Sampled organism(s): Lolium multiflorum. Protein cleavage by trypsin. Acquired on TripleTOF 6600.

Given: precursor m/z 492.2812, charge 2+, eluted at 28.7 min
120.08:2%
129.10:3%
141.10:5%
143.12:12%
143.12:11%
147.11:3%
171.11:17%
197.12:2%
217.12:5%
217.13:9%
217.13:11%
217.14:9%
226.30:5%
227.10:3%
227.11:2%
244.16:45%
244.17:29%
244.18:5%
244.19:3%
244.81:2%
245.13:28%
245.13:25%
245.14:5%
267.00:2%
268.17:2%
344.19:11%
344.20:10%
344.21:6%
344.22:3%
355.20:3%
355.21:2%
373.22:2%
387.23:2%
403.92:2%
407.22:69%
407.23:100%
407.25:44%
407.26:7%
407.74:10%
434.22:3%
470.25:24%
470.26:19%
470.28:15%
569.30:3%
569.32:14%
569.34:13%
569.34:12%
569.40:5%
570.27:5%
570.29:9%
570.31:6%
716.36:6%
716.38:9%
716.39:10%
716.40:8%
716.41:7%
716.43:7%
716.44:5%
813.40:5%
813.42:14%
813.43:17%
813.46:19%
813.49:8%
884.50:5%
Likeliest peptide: VAPFVPEPK
Match confidence: high, 99%
Calculated monoisotopic mass: 982.5488 Da; Precursor error: -0.9 ppm; Explained intensity: 36%; Bonds covered: 8 of 8; Protein match: Salt stress root protein RS1 (QYE76_051595, A0AAD8SS65); Location: 124-132; Order not shown by the fragments: none
Ions assigned: 120.08 imm(F); 129.10 y1-18; 143.12 a2; 147.11 y1; 171.11 b2; 244.16 y2; 268.17 b3; 344.20 int(PFV); 355.20 y3-18; 373.22 y3; 407.23 y7(2+); 434.22 y8-17(2+); 470.26 y4; 569.32 y5; 570.29 int(PFVPE); 716.40 y6; 813.46 y7; 884.50 y8